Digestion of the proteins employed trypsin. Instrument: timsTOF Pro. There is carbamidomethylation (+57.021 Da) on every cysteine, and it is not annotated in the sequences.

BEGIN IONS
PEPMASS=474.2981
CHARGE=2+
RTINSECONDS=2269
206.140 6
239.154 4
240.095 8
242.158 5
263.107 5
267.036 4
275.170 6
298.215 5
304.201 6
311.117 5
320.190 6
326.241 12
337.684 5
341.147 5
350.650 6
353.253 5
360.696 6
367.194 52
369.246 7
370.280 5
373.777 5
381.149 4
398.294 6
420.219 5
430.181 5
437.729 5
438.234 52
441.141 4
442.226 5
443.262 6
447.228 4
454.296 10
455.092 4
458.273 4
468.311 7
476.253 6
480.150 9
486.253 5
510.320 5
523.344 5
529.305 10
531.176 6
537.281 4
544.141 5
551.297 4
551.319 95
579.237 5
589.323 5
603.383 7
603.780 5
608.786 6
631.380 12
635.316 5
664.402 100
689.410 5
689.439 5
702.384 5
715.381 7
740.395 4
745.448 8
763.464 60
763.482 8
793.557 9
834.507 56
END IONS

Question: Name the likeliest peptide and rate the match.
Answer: LAVLLAYGK
How sure: 99%

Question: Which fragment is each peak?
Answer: 326.241 [internal-VLL] | 367.194 [y(3)+] | 438.234 [y(4)+] | 551.319 [y(5)+] | 664.402 [y(6)+] | 763.464 [y(7)+] | 834.507 [y(8)+]

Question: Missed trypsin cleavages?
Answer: No missed sites.

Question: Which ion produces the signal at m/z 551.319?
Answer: Peak at m/z 551.319, assigned y(5)+: the last 5 residues (LAYGK), charge 1+.

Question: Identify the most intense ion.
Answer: m/z 664.402, ion y(6)+, the last 6 residues (LLAYGK), charge 1+.